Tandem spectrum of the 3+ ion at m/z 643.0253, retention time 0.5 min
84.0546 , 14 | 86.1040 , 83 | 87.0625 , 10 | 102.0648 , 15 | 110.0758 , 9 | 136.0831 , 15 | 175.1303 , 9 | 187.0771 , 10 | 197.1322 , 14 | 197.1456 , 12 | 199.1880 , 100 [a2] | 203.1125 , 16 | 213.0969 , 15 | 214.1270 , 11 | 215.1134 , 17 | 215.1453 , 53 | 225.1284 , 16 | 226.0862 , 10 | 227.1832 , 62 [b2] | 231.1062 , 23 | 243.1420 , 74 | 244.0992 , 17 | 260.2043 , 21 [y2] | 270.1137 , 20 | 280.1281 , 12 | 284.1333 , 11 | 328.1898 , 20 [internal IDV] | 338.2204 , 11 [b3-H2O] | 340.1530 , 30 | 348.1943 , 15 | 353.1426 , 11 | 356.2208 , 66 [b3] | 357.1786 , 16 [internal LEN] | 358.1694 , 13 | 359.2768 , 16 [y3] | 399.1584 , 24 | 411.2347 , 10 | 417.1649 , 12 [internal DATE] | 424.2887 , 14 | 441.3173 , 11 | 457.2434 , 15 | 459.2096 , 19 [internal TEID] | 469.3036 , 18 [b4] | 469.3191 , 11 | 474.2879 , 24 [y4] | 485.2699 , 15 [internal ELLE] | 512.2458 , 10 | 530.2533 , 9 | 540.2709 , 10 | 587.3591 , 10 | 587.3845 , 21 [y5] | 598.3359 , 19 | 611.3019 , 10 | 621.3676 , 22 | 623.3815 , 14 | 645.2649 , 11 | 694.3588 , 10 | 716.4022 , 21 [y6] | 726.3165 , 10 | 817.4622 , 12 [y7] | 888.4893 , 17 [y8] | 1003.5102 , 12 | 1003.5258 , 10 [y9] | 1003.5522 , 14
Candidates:
* IIELLENVDATEIDVLK (almost certain, 99%)
Elemental formula: C86H147N19O30 | Monoisotopic mass: 1926.0561 Da | Precursor error: -1.1 ppm | Bond coverage: 11 of 16 | Protein: Phosphoenolpyruvate synthase (ppsA, P56070) | Species: Helicobacter pylori | Precursor neutral mass: 1926.054 Da

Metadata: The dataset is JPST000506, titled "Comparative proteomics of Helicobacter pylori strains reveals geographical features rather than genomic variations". Experimental condition: organism: Helicobacter pylori. Digestion: trypsin.